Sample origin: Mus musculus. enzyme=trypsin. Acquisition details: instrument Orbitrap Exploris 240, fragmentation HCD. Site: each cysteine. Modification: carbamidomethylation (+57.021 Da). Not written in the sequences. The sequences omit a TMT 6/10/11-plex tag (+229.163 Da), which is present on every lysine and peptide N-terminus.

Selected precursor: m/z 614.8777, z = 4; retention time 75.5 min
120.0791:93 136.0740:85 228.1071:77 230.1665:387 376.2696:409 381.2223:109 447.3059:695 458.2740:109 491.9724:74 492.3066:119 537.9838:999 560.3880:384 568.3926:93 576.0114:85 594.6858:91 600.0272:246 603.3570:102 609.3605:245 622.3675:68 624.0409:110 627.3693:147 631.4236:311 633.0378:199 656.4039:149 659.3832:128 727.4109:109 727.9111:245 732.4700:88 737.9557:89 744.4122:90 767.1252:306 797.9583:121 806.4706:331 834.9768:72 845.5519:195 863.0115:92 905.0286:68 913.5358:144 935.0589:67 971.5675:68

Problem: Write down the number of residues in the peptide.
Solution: Number of residues: 16.

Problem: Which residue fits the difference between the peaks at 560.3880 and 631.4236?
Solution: The spacing of 71.0356 matches alanine (A), whose residue mass is 71.0371.

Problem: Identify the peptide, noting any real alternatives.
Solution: EVFRPLKPADLTALAK
Confidence: secure

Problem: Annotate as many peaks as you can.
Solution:
376.2696 → y1
447.3059 → y2
560.3880 → y3
631.4236 → y4
732.4700 → y5
845.5519 → y6
458.2740 → b2
381.2223 → b4^2+
971.5675 → b6
806.4706 → b10^2+
537.9838 → b10^3+
863.0115 → b11^2+
913.5358 → b12^2+
609.3605 → b12^3+
633.0378 → b13^3+
744.4122 → b4-17
656.4039 → b7-17^2+
797.9583 → b10-17^2+
905.0286 → b12-17^2+
568.3926 → PLK internal
120.0791 → immonium F
230.1665 → tag ion

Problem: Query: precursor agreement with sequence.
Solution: Using the theoretical m/z of 614.8857, one obtains an error of -12.9 ppm.

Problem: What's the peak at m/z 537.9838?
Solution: m/z 537.9838 is assigned as b10^3+, that is, the first 10 residues (EVFRPLKPAD), charge 3+.